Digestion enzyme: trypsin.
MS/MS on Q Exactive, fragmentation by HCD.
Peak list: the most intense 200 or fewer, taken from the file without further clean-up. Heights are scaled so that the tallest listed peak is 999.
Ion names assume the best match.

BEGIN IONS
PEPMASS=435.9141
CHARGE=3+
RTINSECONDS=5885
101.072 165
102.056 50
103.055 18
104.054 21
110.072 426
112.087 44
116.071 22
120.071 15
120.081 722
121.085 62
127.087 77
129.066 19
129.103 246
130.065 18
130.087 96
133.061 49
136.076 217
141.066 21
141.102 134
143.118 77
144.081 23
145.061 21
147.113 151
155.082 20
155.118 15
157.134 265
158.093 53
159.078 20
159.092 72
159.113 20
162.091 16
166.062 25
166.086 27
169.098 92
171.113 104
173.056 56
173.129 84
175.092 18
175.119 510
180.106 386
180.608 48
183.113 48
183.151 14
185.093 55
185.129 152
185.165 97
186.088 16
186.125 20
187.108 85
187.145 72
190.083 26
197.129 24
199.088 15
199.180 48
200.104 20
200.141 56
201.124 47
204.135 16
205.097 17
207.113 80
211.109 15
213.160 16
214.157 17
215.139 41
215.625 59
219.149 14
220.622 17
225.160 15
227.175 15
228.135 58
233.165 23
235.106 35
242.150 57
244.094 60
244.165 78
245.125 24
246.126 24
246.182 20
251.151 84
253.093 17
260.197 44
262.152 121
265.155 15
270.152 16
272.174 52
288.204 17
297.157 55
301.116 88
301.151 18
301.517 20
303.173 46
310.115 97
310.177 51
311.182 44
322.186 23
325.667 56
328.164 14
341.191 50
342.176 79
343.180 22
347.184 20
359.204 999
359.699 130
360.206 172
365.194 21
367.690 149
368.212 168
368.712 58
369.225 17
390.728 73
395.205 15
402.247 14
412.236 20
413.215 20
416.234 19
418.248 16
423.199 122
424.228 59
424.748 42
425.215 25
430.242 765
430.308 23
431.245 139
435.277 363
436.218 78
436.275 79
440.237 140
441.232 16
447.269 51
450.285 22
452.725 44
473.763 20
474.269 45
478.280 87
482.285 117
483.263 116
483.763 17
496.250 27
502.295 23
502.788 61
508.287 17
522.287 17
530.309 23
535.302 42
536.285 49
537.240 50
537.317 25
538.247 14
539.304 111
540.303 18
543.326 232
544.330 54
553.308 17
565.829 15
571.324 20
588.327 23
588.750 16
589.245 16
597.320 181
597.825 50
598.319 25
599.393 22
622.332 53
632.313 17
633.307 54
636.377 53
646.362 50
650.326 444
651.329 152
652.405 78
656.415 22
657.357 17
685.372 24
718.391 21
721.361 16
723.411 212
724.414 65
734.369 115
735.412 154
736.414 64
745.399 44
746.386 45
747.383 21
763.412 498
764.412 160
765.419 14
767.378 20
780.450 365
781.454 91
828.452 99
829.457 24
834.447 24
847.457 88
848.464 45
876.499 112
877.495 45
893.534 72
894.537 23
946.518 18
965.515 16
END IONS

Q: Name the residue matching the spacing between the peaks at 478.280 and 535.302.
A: The gap comes to 57.022. The residue that fits is glycine (G), residue mass 57.021.

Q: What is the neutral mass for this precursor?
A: Taking the proton mass 1.00728 off the m/z and then multiplying by 3 gives 1304.720 Da.

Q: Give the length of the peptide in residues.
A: The peptide has 12 residues.

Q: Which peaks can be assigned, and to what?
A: 110.072 H immonium | 112.087 R-NH3 immonium | 141.102 internal-AP-CO | 145.061 internal-GD-CO | 157.134 internal-LA-CO | 158.093 y1-NH3 | 169.098 internal-AP | 173.056 internal-GD | 175.119 y1 | 180.106 y3²⁺ | 180.608 y3²⁺ 13C | 185.093 internal-PS | 185.129 internal-LA | 199.180 internal-IL-CO | 200.141 a2 | 207.113 y4-NH3²⁺ | 211.109 b2-NH3 | 215.625 y4²⁺ | 227.175 internal-IL | 228.135 b2 | 245.125 y2-NH3 | 251.151 internal-LH | 262.152 y2 | 310.115 internal-HGD | 325.667 b6²⁺ | 341.191 y3-H2O | 342.176 y3-NH3 | 343.180 y3-NH3 13C | 359.204 y3 | 360.206 y10³⁺ | 365.194 internal-NLH | 412.236 y4-H2O | 413.215 y4-NH3 | 423.199 internal-LHGD | 430.242 y4 | 431.245 y4 13C | 450.285 a4 | 474.269 b9²⁺ | 478.280 b4 | 483.263 y9²⁺ | 483.763 y9²⁺ 13C | 535.302 b5 | 543.326 y5 | 544.330 y5 13C | 622.332 a6 | 632.313 b6-H2O | 650.326 b6 | 651.329 b6 13C | 656.415 y6 | 735.412 a7 | 736.414 a7 13C | 745.399 b7-H2O | 746.386 b7-NH3 | 747.383 b7-NH3 13C | 763.412 b7 | 764.412 b7 13C | 765.419 b7 13C2 | 828.452 y8 | 829.457 y8 13C | 876.499 b8 | 877.495 b8 13C | 965.515 y9

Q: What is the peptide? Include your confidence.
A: LNLHGDILAPSR
Match probability: 0.99
Other possibilities: n/a